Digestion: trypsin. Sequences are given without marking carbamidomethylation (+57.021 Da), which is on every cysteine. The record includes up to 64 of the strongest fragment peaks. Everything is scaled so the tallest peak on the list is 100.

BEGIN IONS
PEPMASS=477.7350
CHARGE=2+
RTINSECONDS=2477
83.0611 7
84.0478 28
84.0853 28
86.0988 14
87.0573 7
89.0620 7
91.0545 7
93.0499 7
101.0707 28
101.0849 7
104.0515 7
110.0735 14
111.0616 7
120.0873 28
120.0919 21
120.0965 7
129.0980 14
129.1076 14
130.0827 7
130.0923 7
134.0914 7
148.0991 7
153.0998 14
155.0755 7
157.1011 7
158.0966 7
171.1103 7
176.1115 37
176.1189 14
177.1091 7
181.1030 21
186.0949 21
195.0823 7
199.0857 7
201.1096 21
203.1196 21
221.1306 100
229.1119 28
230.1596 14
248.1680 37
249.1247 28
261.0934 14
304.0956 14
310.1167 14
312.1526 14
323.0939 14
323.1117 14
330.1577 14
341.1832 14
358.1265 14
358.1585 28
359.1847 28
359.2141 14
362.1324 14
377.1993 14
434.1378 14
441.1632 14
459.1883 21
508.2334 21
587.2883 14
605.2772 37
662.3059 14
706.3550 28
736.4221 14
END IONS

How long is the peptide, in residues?
Peptide length = 8 residues.

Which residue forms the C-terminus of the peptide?
The residue is lysine (K).

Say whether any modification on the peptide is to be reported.
Nope.

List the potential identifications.
#1 TFTPMETK [0.99]

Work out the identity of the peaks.
y2	248.1680
y3	377.1993
y4	508.2334
y5	605.2772
y6	706.3550
b2	249.1247
y1-17	130.0827
y3-18	359.1847
y5-18	587.2883
a2	221.1306
int. MET	362.1324
int. TPME	459.1883
M immonium	104.0515

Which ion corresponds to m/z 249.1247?
For m/z 249.1247, the assignment is b2: the first 2 residues (TF), charge 1+.

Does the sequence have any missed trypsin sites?
None present.

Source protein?
Penicillin binding protein (pbp1, A9ZLW4, Helicobacter pylori), residues 512 to 519 (shared; other genes: 21).

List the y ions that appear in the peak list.
y2, y3, y4, y5 and y6.